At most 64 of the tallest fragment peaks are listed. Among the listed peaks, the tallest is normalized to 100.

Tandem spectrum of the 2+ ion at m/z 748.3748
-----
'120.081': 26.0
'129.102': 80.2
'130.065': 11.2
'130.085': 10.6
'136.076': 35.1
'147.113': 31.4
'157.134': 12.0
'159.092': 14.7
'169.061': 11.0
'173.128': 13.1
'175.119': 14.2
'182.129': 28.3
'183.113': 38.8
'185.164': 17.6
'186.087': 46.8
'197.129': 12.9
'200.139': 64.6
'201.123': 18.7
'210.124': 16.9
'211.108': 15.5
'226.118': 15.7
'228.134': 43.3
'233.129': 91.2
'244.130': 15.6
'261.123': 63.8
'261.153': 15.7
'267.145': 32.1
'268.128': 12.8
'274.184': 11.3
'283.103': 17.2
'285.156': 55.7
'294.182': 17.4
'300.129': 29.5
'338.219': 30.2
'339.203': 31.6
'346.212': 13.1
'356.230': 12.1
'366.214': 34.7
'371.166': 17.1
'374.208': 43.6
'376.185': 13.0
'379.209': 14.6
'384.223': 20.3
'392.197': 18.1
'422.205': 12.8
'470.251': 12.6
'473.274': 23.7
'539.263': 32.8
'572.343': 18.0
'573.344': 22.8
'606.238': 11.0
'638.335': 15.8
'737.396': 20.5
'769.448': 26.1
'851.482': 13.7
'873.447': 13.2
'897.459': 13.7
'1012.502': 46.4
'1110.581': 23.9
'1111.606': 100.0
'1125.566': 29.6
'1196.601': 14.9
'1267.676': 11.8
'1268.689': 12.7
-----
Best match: ANNALDFDDLLFK, 99%
Calculated monoisotopic mass: 1494.7355 Da | Backbone bonds with an ion: 7 of 12 | Protein match: ATP-dependent DNA helicase (ANACAC_03698, B0MJ86) | Neutral mass: 1494.735 Da | Residues the ladder does not order: A1-N2, F7-L11
Fragment matches:
-----
'120.081': 26.0 (Imm-F)
'129.102': 80.2 (y1-H2O)
'130.065': 11.2 (?)
'130.085': 10.6 (y1-NH3)
'136.076': 35.1 (?)
'147.113': 31.4 (y1)
'157.134': 12.0 (?)
'159.092': 14.7 (?)
'169.061': 11.0 (b2-NH3)
'173.128': 13.1 (?)
'175.119': 14.2 (?)
'182.129': 28.3 (?)
'183.113': 38.8 (?)
'185.164': 17.6 (?)
'186.087': 46.8 (b2)
'197.129': 12.9 (?)
'200.139': 64.6 (?)
'201.123': 18.7 (?)
'210.124': 16.9 (?)
'211.108': 15.5 (?)
'226.118': 15.7 (?)
'228.134': 43.3 (?)
'233.129': 91.2 (?)
'244.130': 15.6 (?)
'261.123': 63.8 (?)
'261.153': 15.7 (?)
'267.145': 32.1 (?)
'268.128': 12.8 (?)
'274.184': 11.3 (?)
'283.103': 17.2 (b3-NH3)
'285.156': 55.7 (?)
'294.182': 17.4 (y2)
'300.129': 29.5 (b3)
'338.219': 30.2 (?)
'339.203': 31.6 (?)
'346.212': 13.1 (?)
'356.230': 12.1 (?)
'366.214': 34.7 (?)
'371.166': 17.1 (b4)
'374.208': 43.6 (?)
'376.185': 13.0 (?)
'379.209': 14.6 (?)
'384.223': 20.3 (?)
'392.197': 18.1 (?)
'422.205': 12.8 (?)
'470.251': 12.6 (?)
'473.274': 23.7 (?)
'539.263': 32.8 (?)
'572.343': 18.0 (?)
'573.344': 22.8 (?)
'606.238': 11.0 (?)
'638.335': 15.8 (?)
'737.396': 20.5 (?)
'769.448': 26.1 (?)
'851.482': 13.7 (?)
'873.447': 13.2 (?)
'897.459': 13.7 (y7)
'1012.502': 46.4 (y8)
'1110.581': 23.9 (?)
'1111.606': 100.0 (?)
'1125.566': 29.6 (y9)
'1196.601': 14.9 (y10)
'1267.676': 11.8 (?)
'1268.689': 12.7 (?)
-----
Probably co-isolated: QVGVPYIVVFMNK (2+, m/z 747.41): b2 228.134, y2 261.153, b3 285.156, b4 384.223, y3 392.197, y4 539.263, y5 638.335, y6 737.396

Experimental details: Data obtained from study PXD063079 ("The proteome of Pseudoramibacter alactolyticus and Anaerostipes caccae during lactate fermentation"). The study's record names Anaerostipes caccae and Pseudoramibacter alactolyticus. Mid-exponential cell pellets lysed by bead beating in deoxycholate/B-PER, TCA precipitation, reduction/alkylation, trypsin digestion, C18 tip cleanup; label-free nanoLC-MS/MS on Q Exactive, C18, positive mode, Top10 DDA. Experimental condition: material: cells; time: mid-exponential phase. Peptides were generated by digestion with trypsin. Note that the data were acquired on Q Exactive with HCD fragmentation.